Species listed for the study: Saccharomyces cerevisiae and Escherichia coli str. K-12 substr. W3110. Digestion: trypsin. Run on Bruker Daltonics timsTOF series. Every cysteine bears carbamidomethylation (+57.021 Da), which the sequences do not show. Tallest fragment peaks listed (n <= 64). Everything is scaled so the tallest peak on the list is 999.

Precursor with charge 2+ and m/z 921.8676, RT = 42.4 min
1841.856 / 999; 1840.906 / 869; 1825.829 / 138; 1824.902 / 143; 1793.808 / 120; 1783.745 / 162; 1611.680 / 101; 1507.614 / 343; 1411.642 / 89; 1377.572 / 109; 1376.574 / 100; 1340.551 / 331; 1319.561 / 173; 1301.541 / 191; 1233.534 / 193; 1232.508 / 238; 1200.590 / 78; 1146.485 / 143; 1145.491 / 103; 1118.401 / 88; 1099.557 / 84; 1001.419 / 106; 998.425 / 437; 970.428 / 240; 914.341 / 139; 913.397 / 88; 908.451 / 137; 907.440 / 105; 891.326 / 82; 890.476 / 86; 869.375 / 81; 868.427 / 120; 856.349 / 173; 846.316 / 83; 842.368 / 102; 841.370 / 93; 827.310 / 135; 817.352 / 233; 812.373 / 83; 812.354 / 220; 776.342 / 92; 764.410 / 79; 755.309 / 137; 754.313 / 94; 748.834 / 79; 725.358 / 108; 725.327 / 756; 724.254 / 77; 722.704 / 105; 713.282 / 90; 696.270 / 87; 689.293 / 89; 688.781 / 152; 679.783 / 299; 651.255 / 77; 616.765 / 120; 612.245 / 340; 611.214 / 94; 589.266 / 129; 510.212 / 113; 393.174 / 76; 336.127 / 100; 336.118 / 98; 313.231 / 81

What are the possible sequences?
HMDDIISGEFSSGMMAD - confident

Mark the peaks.
* 336.127 = y3
* 611.214 = y6
* 1118.401 = y11
* 612.245 = b5
* 725.327 = b6
* 812.354 = b7
* 869.375 = b8
* 998.425 = b9
* 1145.491 = b10
* 1232.508 = b11
* 616.765 = b11^2
* 1319.561 = b12
* 1376.574 = b13
* 688.781 = b13^2
* 1507.614 = b14
* 754.313 = b14^2
* 827.310 = y8-18
* 1301.541 = b12-18
* 679.783 = b13-18^2
* 970.428 = a9
* 1146.485 = b10+i
* 1377.572 = b13+i

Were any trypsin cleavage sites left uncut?
None.